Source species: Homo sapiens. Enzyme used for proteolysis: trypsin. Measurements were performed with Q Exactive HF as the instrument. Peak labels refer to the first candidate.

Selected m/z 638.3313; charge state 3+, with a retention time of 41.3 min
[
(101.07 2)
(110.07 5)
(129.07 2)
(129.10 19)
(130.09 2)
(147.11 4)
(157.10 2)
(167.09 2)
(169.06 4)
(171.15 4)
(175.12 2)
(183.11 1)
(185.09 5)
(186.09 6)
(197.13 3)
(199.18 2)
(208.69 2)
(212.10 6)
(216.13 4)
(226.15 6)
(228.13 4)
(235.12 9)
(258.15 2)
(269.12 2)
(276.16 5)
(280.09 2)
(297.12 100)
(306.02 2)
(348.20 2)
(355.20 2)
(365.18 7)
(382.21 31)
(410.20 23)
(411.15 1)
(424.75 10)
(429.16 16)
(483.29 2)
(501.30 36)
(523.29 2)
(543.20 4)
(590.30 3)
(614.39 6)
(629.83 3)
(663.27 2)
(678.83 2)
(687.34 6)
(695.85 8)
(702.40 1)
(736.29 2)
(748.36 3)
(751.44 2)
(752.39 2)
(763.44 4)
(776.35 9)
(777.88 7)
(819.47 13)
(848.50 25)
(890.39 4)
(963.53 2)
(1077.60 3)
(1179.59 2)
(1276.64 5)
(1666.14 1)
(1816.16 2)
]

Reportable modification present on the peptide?
Yes, the peptide carries cyclisation to pyroglutamate on the N-terminus.

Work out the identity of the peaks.
101.07 imm Q
110.07 imm H
129.10 y1-H2O+
130.09 y1-NH3+
147.11 y1+
157.10 internal-PS-CO
169.06 b2+
185.09 internal-PS
186.09 internal-GQ
212.10 internal-NP
226.15 internal-PK
228.13 internal-IN
235.12 internal-PH
258.15 y2-H2O+
269.12 a3+
276.16 y2+
280.09 b3-NH3+
297.12 b3+
348.20 internal-PHL
355.20 internal-PKE
382.21 a4+
410.20 b4+
424.75 y7++
429.16 internal-PSED
483.29 y4-H2O+
501.30 y4+
523.29 b5+
590.30 y10++
614.39 y5+
629.83 y11-H2O++
663.27 internal-PSEDPH
687.34 y12-NH3++
695.85 y12++
751.44 y6+
752.39 y13++
848.50 y7+
963.53 y8+
1179.59 y10+
1276.64 y11+

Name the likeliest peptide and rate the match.
[-17.0265]-QGQIINPSEDPHLPKEK (99%)

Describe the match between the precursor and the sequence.
Theory gives m/z 638.3303; the error is then +1.6 ppm.